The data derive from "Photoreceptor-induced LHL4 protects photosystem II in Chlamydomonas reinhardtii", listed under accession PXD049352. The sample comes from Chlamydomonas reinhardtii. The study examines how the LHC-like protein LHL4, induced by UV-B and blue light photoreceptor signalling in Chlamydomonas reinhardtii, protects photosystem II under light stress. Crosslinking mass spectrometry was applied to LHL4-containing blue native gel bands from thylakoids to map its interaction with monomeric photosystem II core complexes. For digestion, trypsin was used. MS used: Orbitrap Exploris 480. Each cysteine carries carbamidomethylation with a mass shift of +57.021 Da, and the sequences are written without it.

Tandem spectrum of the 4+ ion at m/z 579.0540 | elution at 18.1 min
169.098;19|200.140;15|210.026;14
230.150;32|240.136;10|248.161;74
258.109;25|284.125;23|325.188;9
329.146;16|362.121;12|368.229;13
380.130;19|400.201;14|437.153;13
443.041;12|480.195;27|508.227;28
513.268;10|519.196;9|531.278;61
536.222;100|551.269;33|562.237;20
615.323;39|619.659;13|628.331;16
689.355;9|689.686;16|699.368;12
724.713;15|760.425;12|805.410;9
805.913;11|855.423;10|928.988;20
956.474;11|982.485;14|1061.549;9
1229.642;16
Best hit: AADAKPATETKPAATETKPADTK
Confidence: fairly confident
Next best: none close
Modifications: none
Formula: C98H165N27O37
Calculated mass: 2312.1860 Da
Precursor error: +0.4 ppm
Intensity explained: 56%
Bond coverage: 10 of 22
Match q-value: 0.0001
Protein's organism: Chlamydomonas reinhardtii
Peak identities: {"internal-PA": 169.098, "internal-AK": 200.140, "y2-H2O": 230.150, "internal-PAA": 240.136, "y2": 248.161, "b3": 258.109, "internal-PAD": 284.125, "b4": 329.146, "internal-AKPA": 368.229, "y5-H2O": 513.268, "y5": 531.278, "y12++": 615.323, "y18+++": 619.659, "internal-PATETK": 628.331, "b21+++": 689.355, "b21+++ iso1": 689.686, "y7": 760.425, "b9": 855.423, "y18++": 928.988, "b10": 956.474, "y10": 1061.549, "y12": 1229.642}